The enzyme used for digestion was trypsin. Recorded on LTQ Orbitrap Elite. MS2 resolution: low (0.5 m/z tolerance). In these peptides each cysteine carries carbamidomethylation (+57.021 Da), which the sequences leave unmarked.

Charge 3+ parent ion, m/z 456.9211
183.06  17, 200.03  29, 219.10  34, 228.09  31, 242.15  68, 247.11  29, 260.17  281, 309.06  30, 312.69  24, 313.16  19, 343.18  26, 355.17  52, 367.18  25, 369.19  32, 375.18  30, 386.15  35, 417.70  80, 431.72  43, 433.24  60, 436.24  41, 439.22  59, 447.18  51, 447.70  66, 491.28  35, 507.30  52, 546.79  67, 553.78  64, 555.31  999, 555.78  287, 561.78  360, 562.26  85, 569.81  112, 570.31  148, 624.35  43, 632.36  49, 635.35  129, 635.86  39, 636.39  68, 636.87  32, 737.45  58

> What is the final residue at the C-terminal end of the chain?
Lysine, i.e. K.

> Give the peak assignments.
y2 at 260.17; y3 at 375.18; y5 at 632.36; b3 at 367.18; b5 at 624.35; b5^2 at 312.69; b6 at 737.45; b6^2 at 369.19; b7^2 at 433.24; b9^2 at 555.31; y2-18 at 242.15

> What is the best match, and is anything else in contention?
PLREQIQEDLK [99%]